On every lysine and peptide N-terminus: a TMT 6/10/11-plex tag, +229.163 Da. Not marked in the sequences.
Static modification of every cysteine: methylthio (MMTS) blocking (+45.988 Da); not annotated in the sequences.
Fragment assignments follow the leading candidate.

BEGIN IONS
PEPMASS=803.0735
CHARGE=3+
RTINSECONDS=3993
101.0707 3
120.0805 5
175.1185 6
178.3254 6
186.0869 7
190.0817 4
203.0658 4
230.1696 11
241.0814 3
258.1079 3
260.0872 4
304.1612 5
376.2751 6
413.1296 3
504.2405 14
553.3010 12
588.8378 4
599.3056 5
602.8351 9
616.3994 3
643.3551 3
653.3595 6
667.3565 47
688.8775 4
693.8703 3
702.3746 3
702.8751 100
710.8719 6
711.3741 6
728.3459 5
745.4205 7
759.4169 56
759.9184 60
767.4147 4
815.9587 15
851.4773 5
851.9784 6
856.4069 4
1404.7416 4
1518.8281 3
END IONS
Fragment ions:
- imm(Q), 101.0707
- int(GQ), 186.0869
- y2, 190.0817
- int(DS), 203.0658
- cleaved tag, 230.1696
- int(QE), 258.1079
- y3-NH3, 260.0872
- b5++, 553.3010
- b6++, 602.8351
- b7++, 667.3565
- b8-H2O++, 693.8703
- b8++, 702.8751
- b9++, 759.4169
- b9++ iso1, 759.9184
- b10++, 815.9587
- b11++, 851.4773
- b11++ iso1, 851.9784
- b8, 1404.7416
Match: MKEEEVEALLAGQEDSNG
Estimated confidence: highly likely, 90%
PTMs: only the fixed ones; Formula: C95[13C]8H169N23[15N]2O38S; Calculated mass: 2406.1990 Da; Explained intensity: 76%; Bond coverage: 8 of 17; From protein: Myosin light chain 1/3, skeletal muscle isoform (Myl1, P05977); Position in protein: 157-174; Protein's organism: Mus musculus; Termini: one end was not made by the enzyme; Residues whose order the peaks leave open: M1-E5, G12-S16, N17-G18

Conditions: Sample from Mus musculus. Recorded for this sample: strain: C57BL/6J; material: quadriceps muscle; extract: TiO2 phosphopeptide enrichment (acetyl-lysine flow-through); sex: female; mixed groups: young, aged, aged + Corylin, pooled reference. The digestion used trypsin. Instrument = Orbitrap Fusion Lumos.